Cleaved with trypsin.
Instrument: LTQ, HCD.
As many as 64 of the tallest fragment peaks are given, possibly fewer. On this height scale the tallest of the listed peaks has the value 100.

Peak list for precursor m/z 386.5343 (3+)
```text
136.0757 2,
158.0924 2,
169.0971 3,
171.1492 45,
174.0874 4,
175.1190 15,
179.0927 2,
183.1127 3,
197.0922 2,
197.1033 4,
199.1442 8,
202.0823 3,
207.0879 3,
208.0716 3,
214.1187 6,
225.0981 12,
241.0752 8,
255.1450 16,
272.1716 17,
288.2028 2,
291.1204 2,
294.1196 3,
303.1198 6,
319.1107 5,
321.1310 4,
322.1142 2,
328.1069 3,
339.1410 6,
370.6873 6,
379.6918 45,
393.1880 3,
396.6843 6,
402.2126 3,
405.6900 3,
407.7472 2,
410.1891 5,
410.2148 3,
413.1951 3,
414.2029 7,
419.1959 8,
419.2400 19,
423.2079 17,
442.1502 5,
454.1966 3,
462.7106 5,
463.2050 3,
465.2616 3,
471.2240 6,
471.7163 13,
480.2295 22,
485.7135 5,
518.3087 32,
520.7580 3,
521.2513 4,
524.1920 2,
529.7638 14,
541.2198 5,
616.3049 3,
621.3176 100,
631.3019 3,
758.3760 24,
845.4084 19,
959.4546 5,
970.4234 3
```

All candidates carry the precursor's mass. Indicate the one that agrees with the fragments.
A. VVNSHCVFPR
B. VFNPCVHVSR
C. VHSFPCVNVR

VVNSHCVFPR, option A. The b and y ions that match come to 13 for A, 2 for B and 2 for C.

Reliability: 0.99
Annotated peaks: y1-NH3 = 158.0924, a2 = 171.1492, internal NS-CO = 174.0874, y1 = 175.1190, internal SH-CO = 197.1033, b2 = 199.1442, internal NS = 202.0823, internal SH-H2O = 207.0879, internal VN = 214.1187, internal SH = 225.0981, internal HC = 241.0752, y2-NH3 = 255.1450, y2 = 272.1716, internal NSH-H2O = 321.1310, internal SHC = 328.1069, internal NSH = 339.1410, y6++ = 379.6918, y3-NH3 = 402.2126, y7-H2O++ = 414.2029, y3 = 419.2400, y7++ = 423.2079, internal NSHC = 442.1502, y8-H2O++ = 471.2240, y8-NH3++ = 471.7163, y8++ = 480.2295, y4 = 518.3087, y9-H2O++ = 520.7580, y9-NH3++ = 521.2513, y9++ = 529.7638, y5 = 621.3176, y6 = 758.3760, y7 = 845.4084, y8 = 959.4546